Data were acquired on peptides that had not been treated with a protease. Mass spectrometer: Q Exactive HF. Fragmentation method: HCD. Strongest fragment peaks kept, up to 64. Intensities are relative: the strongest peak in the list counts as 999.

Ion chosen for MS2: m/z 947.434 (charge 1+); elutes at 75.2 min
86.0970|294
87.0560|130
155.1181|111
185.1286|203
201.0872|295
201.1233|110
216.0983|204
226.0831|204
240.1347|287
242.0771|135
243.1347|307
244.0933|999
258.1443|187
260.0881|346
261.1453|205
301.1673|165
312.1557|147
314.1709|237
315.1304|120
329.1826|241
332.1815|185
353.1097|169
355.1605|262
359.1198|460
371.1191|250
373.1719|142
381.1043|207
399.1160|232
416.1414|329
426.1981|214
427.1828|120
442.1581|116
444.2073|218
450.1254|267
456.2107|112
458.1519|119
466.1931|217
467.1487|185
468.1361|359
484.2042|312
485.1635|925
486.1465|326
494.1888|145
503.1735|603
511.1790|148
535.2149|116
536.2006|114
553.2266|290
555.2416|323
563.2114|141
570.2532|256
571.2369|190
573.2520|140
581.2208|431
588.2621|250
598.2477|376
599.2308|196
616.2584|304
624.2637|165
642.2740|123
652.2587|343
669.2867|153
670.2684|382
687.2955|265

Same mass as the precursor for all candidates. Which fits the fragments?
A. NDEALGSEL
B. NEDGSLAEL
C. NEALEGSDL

Best fit: B
Series b and y, matched ions: 3 for A, 8 for B and 2 for C.

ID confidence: almost certain, 99%
Annotated peaks:
y_2	261.15
y_3	332.18
b_2	244.09
b_3	359.12
b_4	416.14
b_5	503.17
b_6	616.26
b_7	687.30
y_2-H2O	243.13
y_3-H2O	314.17
b_4-NH3	399.12
b_5-H2O	485.16
b_5-NH3	486.15
b_6-H2O	598.25
b_6-NH3	599.23
b_7-H2O	669.29
b_7-NH3	670.27
a_1	87.06
a_2	216.10
a_6	588.26
internal LA	185.13
internal AE	201.09
internal SL	201.12
internal GSL-H2O	240.13
internal DGS-H2O	242.08
internal GSL	258.14
internal DGS	260.09
internal GSLA	329.18
internal DGSL	373.17
immonium L/I	86.10